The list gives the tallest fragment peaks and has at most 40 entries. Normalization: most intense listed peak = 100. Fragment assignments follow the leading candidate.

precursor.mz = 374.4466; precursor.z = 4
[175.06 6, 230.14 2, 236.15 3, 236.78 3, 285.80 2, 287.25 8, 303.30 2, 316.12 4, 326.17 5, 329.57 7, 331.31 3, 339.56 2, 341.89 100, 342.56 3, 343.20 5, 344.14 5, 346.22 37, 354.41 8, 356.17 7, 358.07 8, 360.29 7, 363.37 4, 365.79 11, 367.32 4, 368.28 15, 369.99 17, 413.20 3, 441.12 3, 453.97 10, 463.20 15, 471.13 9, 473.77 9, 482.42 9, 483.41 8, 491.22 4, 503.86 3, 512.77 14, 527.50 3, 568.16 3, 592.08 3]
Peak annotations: {"y1": 175.06, "b1": 343.20, "y5^2+": 354.41, "precursor-18^4+": 369.99, "y6^2+ or b5^2+": 463.20, "b2": 471.13, "y7^2+": 512.77}
Best match: (tmt)-IQVW(diox)HEEHR (confidence 0.70)
Neutral mass: 1493.757 Da

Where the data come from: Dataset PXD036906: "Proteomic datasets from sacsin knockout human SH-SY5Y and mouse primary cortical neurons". In terms of species, the sample is from Mus musculus. The enzyme used for digestion was trypsin. The peptide ions were fragmented by CID. Fragment m/z values are accurate only to about 0.5.